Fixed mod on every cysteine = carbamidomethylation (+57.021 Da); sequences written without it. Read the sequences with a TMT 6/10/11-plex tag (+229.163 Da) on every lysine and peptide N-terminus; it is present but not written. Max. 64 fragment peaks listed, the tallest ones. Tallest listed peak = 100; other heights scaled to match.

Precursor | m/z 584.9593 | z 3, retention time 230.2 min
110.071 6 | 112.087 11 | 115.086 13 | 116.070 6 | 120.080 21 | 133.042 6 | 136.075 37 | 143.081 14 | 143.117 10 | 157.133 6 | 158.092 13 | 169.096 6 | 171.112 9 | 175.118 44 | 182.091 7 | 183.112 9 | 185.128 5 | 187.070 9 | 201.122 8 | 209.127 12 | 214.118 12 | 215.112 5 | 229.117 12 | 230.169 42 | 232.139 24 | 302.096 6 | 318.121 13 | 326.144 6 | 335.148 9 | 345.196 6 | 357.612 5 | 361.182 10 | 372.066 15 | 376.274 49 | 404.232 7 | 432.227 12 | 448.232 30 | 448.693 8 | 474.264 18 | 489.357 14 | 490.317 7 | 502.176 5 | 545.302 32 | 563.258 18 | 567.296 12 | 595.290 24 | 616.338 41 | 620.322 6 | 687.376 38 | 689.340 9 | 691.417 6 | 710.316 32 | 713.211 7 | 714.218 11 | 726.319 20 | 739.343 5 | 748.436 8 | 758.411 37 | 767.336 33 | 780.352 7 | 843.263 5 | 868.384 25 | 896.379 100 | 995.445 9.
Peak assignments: 112.087 is immonium R-NH3, 115.086 is int. AA-CO, 136.075 is immonium Y, 143.081 is int. AA, 143.117 is int. VA-CO, 157.133 is int. AL-CO, 158.092 is y(1)-NH3, 171.112 is int. VA, 175.118 is y(1), 185.128 is int. AL, 187.070 is int. GE, 201.122 is int. EV-CO, 214.118 is int. AAA, 215.112 is y(2)-NH3, 229.117 is int. EV, 230.169 is whole tag, 232.139 is y(2), 302.096 is int. N(+0.98)GE, 345.196 is b(1), 361.182 is y(3), 404.232 is a(2), 432.227 is b(2), 474.264 is y(4), 545.302 is y(5), 567.296 is a(3), 595.290 is b(3), 616.338 is y(6), 687.376 is y(7), 710.316 is b(4), 739.343 is a(5), 758.411 is y(8), 767.336 is b(5), 868.384 is a(6), 896.379 is b(6), 995.445 is b(7)
First choice: DSYN(+0.98)GEVAAAALEGR
Conf.: 99%
Formula: C71[13C]4H118N19[15N]O28
Calculated mass: 1751.8529 Da
Precursor mass error: +1.8 ppm
Bond coverage: 14 of 14
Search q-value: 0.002
Taxon: Chlamydomonas reinhardtii
Neutral mass: 1751.856 Da
Order not shown by the fragments: none

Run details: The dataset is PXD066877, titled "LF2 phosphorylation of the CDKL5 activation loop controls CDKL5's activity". organism=Chlamydomonas reinhardtii. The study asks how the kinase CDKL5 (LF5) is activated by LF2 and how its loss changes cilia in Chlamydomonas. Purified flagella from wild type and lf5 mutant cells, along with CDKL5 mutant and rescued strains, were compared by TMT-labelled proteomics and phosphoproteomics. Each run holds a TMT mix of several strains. The sample: method: TMT 6-plex, Q Exactive Plus. Proteins were subjected to digestion with trypsin. Fragmentation was carried out by HCD.